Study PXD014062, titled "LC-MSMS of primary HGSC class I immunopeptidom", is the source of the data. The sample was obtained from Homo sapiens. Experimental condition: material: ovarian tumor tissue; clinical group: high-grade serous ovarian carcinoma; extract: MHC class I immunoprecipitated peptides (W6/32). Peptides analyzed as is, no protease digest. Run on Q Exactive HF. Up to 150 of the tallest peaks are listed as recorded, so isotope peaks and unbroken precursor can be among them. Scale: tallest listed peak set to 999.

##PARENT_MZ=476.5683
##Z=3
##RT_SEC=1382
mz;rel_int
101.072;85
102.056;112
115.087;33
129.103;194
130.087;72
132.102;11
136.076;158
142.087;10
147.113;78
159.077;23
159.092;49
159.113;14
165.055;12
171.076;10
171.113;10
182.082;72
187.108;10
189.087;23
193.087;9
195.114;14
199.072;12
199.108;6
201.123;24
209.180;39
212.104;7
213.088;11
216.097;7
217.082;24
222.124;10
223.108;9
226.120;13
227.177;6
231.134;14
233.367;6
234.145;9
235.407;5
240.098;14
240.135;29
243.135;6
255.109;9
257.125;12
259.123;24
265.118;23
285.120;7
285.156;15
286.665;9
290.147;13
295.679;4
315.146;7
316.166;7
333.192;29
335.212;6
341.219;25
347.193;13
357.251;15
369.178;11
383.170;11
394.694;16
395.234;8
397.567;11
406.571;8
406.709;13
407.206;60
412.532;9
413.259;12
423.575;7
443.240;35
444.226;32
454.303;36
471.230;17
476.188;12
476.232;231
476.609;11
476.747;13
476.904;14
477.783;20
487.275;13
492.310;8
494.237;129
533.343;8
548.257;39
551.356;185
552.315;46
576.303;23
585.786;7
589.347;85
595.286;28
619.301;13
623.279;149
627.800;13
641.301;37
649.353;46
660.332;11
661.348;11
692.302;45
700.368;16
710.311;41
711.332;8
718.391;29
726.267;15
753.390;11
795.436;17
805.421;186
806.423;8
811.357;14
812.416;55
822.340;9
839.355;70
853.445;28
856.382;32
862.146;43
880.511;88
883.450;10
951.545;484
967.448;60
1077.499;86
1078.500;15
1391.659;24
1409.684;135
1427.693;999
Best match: RSYSESEKQWK
Conf.: 0.99
PTMs: none | Molecular formula: C62H94N18O21 | Error: -0.7 ppm | Bond coverage: 8 of 10 | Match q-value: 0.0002 | Protein: CDKN2AIP N-terminal-like protein (CDKN2AIPNL, Q96HQ2)
Peak identities: 101.07: Imm-Q | 102.06: Imm-E | 129.10: y1-H2O | 130.09: y1-NH3 | 136.08: Imm-Y | 147.11: y1 | 159.09: Imm-W | 286.67: y4-NH3++ | 316.17: y2-NH3 | 333.19: y2 | 407.21: b3 | 443.24: y3-H2O | 444.23: y3-NH3 | 494.24: b4 | 548.26: b9++ | 589.35: y4 | 595.29: a5 | 623.28: b5 | 641.30: b10++ | 692.30: b6-H2O | 710.31: b6 | 718.39: y5 | 805.42: y6 | 806.42: y6 M+1 | 811.36: a7 | 839.36: b7 | 967.45: b8 | 1077.50: b9-H2O | 1078.50: b9-H2O M+1 | 1427.69: p